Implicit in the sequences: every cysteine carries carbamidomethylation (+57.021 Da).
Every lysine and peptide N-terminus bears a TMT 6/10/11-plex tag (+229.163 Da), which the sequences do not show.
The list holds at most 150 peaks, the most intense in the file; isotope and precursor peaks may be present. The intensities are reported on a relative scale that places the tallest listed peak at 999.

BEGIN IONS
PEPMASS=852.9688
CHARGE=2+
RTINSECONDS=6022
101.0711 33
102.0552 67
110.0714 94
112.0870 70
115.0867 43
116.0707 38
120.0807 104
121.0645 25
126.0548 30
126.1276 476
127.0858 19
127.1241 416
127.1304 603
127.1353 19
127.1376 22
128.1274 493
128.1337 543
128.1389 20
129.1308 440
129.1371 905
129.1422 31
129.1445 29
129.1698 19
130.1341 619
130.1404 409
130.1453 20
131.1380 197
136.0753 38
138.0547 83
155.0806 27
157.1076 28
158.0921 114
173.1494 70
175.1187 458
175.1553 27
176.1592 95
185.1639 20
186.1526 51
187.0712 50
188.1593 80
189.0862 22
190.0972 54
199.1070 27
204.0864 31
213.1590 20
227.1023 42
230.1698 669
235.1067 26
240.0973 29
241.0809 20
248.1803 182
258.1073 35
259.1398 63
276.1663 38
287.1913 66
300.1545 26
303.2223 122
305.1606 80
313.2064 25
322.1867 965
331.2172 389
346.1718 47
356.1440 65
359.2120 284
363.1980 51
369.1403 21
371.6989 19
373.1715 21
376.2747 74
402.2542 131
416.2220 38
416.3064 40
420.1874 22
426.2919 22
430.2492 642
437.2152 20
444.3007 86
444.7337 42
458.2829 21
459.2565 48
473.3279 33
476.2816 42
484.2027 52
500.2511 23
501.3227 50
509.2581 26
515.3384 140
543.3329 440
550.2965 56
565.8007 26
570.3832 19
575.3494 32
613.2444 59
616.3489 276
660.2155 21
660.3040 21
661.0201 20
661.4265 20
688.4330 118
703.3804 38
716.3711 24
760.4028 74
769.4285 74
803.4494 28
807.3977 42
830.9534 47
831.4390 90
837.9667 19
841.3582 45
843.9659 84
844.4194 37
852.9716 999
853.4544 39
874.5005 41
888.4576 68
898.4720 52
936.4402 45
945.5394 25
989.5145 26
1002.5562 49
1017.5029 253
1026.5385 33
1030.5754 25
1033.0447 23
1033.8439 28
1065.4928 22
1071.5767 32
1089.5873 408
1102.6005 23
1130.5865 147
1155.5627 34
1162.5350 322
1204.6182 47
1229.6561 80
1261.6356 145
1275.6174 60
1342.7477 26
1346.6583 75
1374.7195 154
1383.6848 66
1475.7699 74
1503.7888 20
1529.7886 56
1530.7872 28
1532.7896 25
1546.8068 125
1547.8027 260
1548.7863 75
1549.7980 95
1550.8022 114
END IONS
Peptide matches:
#1 TLGDSGAGELVLSTR [99%]
Modifications: only the fixed ones
Precursor error: -1.5 ppm
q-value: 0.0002
From protein: Platelet-derived growth factor receptor beta (Pdgfrb, P05622)
Species: Mus musculus
Neutral mass: 1703.923 Da
Residues the ladder does not order: none
Peaks accounted for: 102.06 is imm. E | 112.09 is imm. R-NH3 | 126.13 is tag reporter | 127.12 is tag reporter | 127.13 is tag reporter | 127.14 is tag reporter | 127.14 is tag reporter | 128.13 is tag reporter | 128.13 is tag reporter | 128.14 is tag reporter | 129.13 is tag reporter | 129.14 is tag reporter | 129.14 is tag reporter | 129.14 is tag reporter | 130.13 is tag reporter | 130.14 is tag reporter | 130.15 is tag reporter | 131.14 is tag reporter | 157.11 is y1-H2O | 158.09 is y1-NH3 | 175.12 is y1 | 230.17 is intact tag | 240.10 is int(AGE-H2O) | 258.11 is int(AGE) | 259.14 is y2-NH3 | 276.17 is y2 | 300.15 is int(GEL) | 303.22 is a1 | 331.22 is b1 | 346.17 is y3-NH3 | 363.20 is y3 | 373.17 is int(LGDS) | 416.31 is a2 | 426.29 is b2-H2O | 444.30 is b2 | 459.26 is y4-NH3 | 473.33 is a3 | 476.28 is y4 | 501.32 is b3 | 575.35 is y5 | 616.35 is b4 | 688.43 is y6 | 703.38 is b5 | 760.40 is b6 | 803.45 is a7 | 831.44 is b7 | 843.97 is parent-H2O^2+ | 852.97 is parent^2+ | 874.50 is y8 | 888.46 is b8 | 945.54 is y9 | 989.51 is a9 | 1002.56 is y10 | 1017.50 is b9 | 1071.58 is y11-H2O | 1089.59 is y11 | 1130.59 is b10 | 1204.62 is y12 | 1229.66 is b11 | 1261.64 is y13 | 1342.75 is b12 | 1374.72 is y14
Likely also present: EAIPEEQELDFR [z=2] - 322.19 is y2 | 430.25 is b2 | 437.22 is y3 | 543.33 is b3 | 550.30 is y4 | 769.43 is b5 | 807.40 is y6 | 898.47 is b6 | 936.44 is y7 | 1162.54 is y9 | 1275.62 is y10 | 1346.66 is y11 | 1383.68 is b10

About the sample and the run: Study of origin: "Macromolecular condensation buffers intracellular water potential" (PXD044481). Sample species: Mus musculus. Experimental condition: material: primary lung fibroblasts; tmt channels: control, hypoosmotic, hyperosmotic, low temperature, high temperature (duplicates) mixed in one run. Peptides were produced with trypsin as the protease. The fragmentation method was HCD, and the measurements were made on Q Exactive.